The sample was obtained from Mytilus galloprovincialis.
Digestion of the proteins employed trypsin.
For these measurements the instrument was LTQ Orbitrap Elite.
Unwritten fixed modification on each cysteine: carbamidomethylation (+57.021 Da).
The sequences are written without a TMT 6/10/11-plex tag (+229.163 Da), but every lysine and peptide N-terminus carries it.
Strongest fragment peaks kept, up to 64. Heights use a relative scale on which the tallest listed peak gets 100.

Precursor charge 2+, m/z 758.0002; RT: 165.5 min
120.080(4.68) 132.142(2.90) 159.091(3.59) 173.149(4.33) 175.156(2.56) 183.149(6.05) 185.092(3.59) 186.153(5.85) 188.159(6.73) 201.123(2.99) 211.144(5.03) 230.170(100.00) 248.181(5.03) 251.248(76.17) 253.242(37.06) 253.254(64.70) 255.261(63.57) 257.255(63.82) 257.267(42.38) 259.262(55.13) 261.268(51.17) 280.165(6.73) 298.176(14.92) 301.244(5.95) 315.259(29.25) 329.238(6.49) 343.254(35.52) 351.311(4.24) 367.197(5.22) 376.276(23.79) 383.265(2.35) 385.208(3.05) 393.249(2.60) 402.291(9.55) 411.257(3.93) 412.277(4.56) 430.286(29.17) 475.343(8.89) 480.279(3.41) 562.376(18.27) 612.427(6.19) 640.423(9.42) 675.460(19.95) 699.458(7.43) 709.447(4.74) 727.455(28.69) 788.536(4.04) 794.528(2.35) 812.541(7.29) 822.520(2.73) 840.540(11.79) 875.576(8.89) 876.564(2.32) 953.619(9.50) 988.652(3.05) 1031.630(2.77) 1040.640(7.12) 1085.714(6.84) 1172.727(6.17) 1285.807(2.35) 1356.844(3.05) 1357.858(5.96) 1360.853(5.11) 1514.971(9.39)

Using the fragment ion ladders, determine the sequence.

A neutral mass of 1513.986 Da follows from the precursor at m/z 758.0002 with charge 2+.

Stepping through the y ions from the C-terminus, beginning from water plus a proton (19.018):
y1 376.276: +357.258 = K(+229.16)
y2 475.343: +99.067 = V
y3 562.376: +87.033 = S
y4 675.460: +113.084 = L/I
y5 788.536: +113.076 = L/I
y6 875.576: +87.040 = S
y7 988.652: +113.076 = L/I
y8 1085.714: +97.062 = P
From the final y ion to the whole peptide (MH+): 429.28 = tentatively L/I + S, or T + V, after taking off the terminal +229.16, order unknown

Series: b; read from: N-terminus; start: a proton (1.007):
b1 343.254: +342.247 = L/I with the terminal +229.16
b2 430.286: +87.032 = S
b4 640.423: +210.137 = tentatively L/I + P, order unknown
b5 727.455: +87.032 = S
b6 840.540: +113.085 = L/I
b7 953.619: +113.079 = L/I
Step from the final b ion to the whole peptide (MH+ - H2O): 543.36 = a gap, not read here

The peptide in the match is LSPLSILSVK, at 1513.985 Da by calculation. Caveat: nothing in these steps tells L from I.

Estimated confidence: confident
Ion assignments: 376.276 y1, 475.343 y2, 562.376 y3, 675.460 y4, 788.536 y5, 875.576 y6, 988.652 y7, 1085.714 y8, 343.254 b1, 430.286 b2, 640.423 b4, 727.455 b5, 840.540 b6, 953.619 b7, 412.277 b2-H2O, 709.447 b5-H2O, 822.520 b6-H2O, 315.259 a1, 402.291 a2, 612.427 a4, 699.458 a5, 812.541 a6, 280.165 internal-SPL-H2O, 298.176 internal-SPL, 385.208 internal-SPLS, 411.257 internal-PLSI, 230.170 intact tag